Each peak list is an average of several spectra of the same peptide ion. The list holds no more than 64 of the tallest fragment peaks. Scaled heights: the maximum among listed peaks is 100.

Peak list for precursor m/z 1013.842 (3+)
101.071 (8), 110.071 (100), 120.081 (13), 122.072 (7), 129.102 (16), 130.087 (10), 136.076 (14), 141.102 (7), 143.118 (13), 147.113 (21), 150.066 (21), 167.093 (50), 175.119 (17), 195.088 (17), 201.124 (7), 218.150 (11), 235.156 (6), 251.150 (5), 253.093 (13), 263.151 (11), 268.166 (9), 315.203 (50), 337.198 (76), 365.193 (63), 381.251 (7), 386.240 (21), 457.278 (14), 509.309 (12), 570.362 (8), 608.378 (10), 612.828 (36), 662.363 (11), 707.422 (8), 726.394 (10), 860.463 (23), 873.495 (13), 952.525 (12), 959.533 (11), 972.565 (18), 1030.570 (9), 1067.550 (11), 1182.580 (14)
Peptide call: GIGHPLGLQVHDVAGFMQDDSGTHLAAPAK
Match confidence: near certain, 99%
Mods: none | Calculated mass: 3038.5032 Da | Bond coverage: 16 of 29 | Protein's organism: Escherichia coli | Residues whose order the peaks leave open: G1-H4, P5-Q9, H11-D12, A14-G15, F16-Q18, S21-T23
Assignments:
101.071 8 immonium Q
110.071 100 immonium H
120.081 13 immonium F
122.072 7 none
129.102 16 y1-18
130.087 10 y1-17
136.076 14 none
141.102 7 none
143.118 13 a2
147.113 21 y1
150.066 21 none
167.093 50 int(GH-28)
175.119 17 none
195.088 17 int(GH)
201.124 7 y2-17
218.150 11 y2
235.156 6 none
251.150 5 int(HL)
253.093 13 int(HD)
263.151 11 none
268.166 9 int(PLG)
315.203 50 y3
337.198 76 a4
365.193 63 b4
381.251 7 int(PLGL)
386.240 21 y4
457.278 14 y5
509.309 12 int(PLGLQ)
570.362 8 y6
608.378 10 int(PLGLQV)
612.828 36 b12^2
662.363 11 b13^2
707.422 8 y7
726.394 10 b15^2
860.463 23 none
873.495 13 b9
952.525 12 y10
959.533 11 none
972.565 18 b10
1030.570 9 none
1067.550 11 y11
1182.580 14 y12

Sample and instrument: The sample was taken from Escherichia coli. Fragmentation technique: HCD.